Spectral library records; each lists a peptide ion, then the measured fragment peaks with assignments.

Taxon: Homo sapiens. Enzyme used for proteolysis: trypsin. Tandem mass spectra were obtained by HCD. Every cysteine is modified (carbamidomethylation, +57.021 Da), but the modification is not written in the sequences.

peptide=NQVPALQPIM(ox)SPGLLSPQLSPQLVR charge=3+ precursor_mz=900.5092
101.072=0.04 imm Q
132.077=0.07
169.098=0.05 internal PA
175.119=0.09 y1
183.150=0.03
198.124=0.03 internal QP-CO
226.083=0.11 b2-NH3
226.119=0.13 internal QP
243.109=0.62 b2
268.166=0.05 internal VPA
274.188=0.03 y2
282.182=0.04 internal PAL
299.208=0.03
325.151=0.04 b3-NH3
339.203=0.05 internal LQP
342.178=0.47 b3
358.180=0.08 internal PIM(ox)
410.240=0.30 internal PALQ
426.235=0.04 internal LSPQ
445.212=0.06 internal PIM(ox)S
468.282=0.06 internal PGLLS
509.309=0.03
510.268=0.03 b5
510.797=0.03 y9-NH3 2+
519.310=0.28 y9 2+
562.826=0.07 y10 2+
599.287=0.04 internal PIM(ox)SPG
606.326=0.04 b6-NH3
612.384=0.29 y5
615.319=0.03
620.378=0.04 internal PALQPI
623.353=0.13 b6
635.316=0.03
652.343=0.04
684.376=0.06
699.417=0.31 y6
712.372=0.06
723.417=0.03 a7
734.385=0.10 b7-NH3
751.412=0.32 b7
752.948=0.08 y14 2+
767.414=0.04
812.501=0.21 y7
825.456=0.13
854.446=0.05
894.477=0.04
912.489=0.12
940.560=0.06 y8
953.514=0.03
961.551=0.03 b9
966.047=0.03 y18-H2O 2+
975.051=0.10 y18 2+
1030.575=0.03 y19-NH3 2+
1037.613=1.00 y9
1108.583=0.04 b10
1121.604=0.04
1124.645=0.44 y10
1179.667=0.06 y22 2+
1195.617=0.04 b11
1234.689=0.05
1237.730=0.15 y11
1321.722=0.06
1504.889=0.08 y14
1591.922=0.04 y15
Confidence: confident

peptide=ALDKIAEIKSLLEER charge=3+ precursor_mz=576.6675
129.102=0.63
157.133=0.36 a2
173.128=0.06 internal SL-CO
175.119=0.10 y1
185.128=0.14 b2
197.165=0.02
201.123=0.03 internal SL
210.148=0.04
226.118=0.11
242.186=0.06 internal KI
244.129=0.13 internal DK
300.154=0.05 b3
304.161=0.25 y2
314.171=0.06 internal IAE
329.218=0.02 internal IKS
339.202=0.04
355.069=0.03
357.213=0.07 internal LDK
390.311=0.02
428.250=0.08 b4
429.244=0.04 y7-NH3 2+
433.203=0.12 y3
437.752=0.13 y7 2+
476.951=0.03 y12 3+
485.288=0.03 y8-H2O 2+
494.295=0.14 y8 2+
503.397=0.04
515.294=0.06 y13 3+
523.324=0.06 b5-H2O
526.311=0.04 b10-H2O 2+
535.315=0.05 b10 2+
541.334=0.12 b5
546.287=0.31 y4
552.989=0.07 y14 3+
555.349=0.03
557.291=0.07
566.929=0.06
570.663=0.05 precursor-H2O 3+
594.334=0.17 y10 2+
612.371=0.07 b6
642.378=0.04
650.876=0.17 y11 2+
652.369=0.02
659.371=0.24 y5
670.376=0.10
713.419=0.02 a7
714.923=0.12 y12 2+
723.402=0.03 b7-H2O
728.391=0.06 y6-H2O
741.412=0.25 b7
746.402=1.00 y6
763.431=0.03 y13-H2O 2+
772.436=0.32 y13 2+
795.637=0.03
796.643=0.04
798.471=0.04
826.499=0.03 a8
828.979=0.02 y14 2+
836.485=0.03 b8-H2O
854.497=0.17 b8
874.497=0.22 y7
987.583=0.07 y8
1116.621=0.05 y9
1187.660=0.08 y10
Confidence: confident

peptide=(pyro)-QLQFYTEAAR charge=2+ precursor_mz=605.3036
101.072=0.49 imm Q
120.082=0.99 imm F
129.067=0.10
129.103=0.33
130.087=0.11
136.077=0.32 imm Y
141.176=0.08
143.119=0.15
150.231=0.07
158.093=0.09 y1-NH3
164.061=0.07
169.134=0.12
171.114=0.12
173.058=0.08
173.130=0.47
175.120=0.71 y1
182.623=0.07
183.151=0.15
185.166=0.09
185.616=0.07
197.130=0.39 a2
201.125=0.13
211.146=0.31
223.110=0.53
225.125=0.41 b2
231.116=0.12
246.158=0.11 y2
251.105=0.11
294.553=0.08
322.179=0.13
323.174=0.07
326.175=0.10
329.146=0.08
345.003=0.08
350.197=0.08
353.184=1.00 b3
360.073=0.09
428.267=0.65
435.262=0.08
446.239=0.09 y4
490.305=0.09
493.316=0.14
500.253=0.10 b4
541.351=0.28
547.285=0.67 y5
548.316=0.32
551.335=0.52
596.311=0.09
648.328=0.13
656.376=0.13
676.421=0.43
710.350=0.47 y6
743.458=0.11
770.417=0.39
857.418=0.31 y7
858.411=0.15
Confidence: confident